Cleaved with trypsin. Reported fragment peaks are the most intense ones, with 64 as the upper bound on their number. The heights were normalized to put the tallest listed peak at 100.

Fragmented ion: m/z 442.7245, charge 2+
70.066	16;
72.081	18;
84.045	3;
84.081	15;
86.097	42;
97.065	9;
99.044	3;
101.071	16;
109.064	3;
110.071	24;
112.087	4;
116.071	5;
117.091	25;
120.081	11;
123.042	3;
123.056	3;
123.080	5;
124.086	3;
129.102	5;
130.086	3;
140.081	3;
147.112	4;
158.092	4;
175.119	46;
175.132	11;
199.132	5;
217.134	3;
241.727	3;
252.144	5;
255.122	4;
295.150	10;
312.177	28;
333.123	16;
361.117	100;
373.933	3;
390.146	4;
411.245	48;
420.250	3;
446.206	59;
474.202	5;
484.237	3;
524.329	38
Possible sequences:
* AEC(cam)LHVR [0.30]
* AEC(cam)LVHR [0.15]
These differ by one swap of neighbours.
Neutral mass: 883.434 Da
Assignments, taking the likeliest candidate:
| m/z | ion |
|---|---|
| 361.12 | b3 |
| 446.21 | a4 |
| 411.25 | y3 |
| 175.12 | y1 |
| 86.10 | Imm-L/I |
| 524.33 | y4 |
| 110.07 | Imm-H |
| 72.08 | Imm-V |
| 333.12 | a3 |
| 474.20 | b4 |
| 112.09 | Imm-R-NH3 |
| 158.09 | y1-NH3 |
| 84.05 | Imm-E-H2O |